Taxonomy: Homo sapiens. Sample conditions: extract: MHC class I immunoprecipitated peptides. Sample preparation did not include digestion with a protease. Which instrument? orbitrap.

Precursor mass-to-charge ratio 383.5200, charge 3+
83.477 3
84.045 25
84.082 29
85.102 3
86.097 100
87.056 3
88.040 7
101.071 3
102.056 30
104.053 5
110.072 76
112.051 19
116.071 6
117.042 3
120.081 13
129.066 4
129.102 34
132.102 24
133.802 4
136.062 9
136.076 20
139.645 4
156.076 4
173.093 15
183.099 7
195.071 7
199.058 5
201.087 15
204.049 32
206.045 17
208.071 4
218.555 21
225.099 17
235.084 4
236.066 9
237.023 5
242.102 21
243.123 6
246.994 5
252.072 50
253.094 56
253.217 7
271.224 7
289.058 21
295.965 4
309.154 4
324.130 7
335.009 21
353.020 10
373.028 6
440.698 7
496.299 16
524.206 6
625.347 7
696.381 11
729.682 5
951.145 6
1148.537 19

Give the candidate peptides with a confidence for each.
DHAEAEARHL
Match confidence: secure

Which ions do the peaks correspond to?
86.097 = Imm-L/I | 110.072 = Imm-H | 253.094 = b2 | 102.056 = Imm-E | 84.045 = Imm-E-H2O | 132.102 = y1 | 225.099 = a2 | 496.299 = y4 | 696.381 = y6 | 324.130 = b3 | 440.698 = b8^2+ | 88.040 = a1 | 625.347 = y5 | 524.206 = b5 | 235.084 = b2-H2O

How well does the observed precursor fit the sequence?
The calculated m/z comes out at 383.5196, for an error of +1.0 ppm.

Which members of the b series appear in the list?
b2, b3, b5 and b8.

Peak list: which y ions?
y1, y4, y5 and y6.